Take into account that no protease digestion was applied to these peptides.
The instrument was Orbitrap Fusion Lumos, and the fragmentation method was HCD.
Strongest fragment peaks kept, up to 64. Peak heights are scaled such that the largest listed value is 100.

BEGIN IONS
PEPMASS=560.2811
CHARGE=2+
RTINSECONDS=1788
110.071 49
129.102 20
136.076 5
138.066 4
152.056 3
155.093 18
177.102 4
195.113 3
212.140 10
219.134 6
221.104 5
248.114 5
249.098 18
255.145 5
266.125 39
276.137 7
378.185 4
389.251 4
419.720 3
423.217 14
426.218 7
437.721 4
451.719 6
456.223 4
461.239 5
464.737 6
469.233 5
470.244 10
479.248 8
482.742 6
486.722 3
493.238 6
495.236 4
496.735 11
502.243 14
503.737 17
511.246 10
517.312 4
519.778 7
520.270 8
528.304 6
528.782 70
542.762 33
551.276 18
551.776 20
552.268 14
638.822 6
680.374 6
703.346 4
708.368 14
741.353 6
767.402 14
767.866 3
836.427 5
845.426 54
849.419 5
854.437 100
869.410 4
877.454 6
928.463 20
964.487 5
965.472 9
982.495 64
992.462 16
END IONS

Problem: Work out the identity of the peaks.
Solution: 389.25: y3 | 517.31: y4 | 680.37: y5 | 767.40: y6 | 854.44: y7 | 982.50: y8 | 266.13: b2 | 836.43: y7-18 | 964.49: y8-18 | 965.47: y8-17 | 482.74: y8-18^2+ | 248.11: b2-18 | 249.10: b2-17 | 551.28: prec-18^2+ | 110.07: imm. H | 136.08: imm. Y | 551.78: prec-18^2+ isotope

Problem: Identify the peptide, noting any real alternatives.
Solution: HQSSYQTRL
Estimated confidence: near certain
Runners-up: none found

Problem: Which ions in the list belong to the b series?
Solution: b2.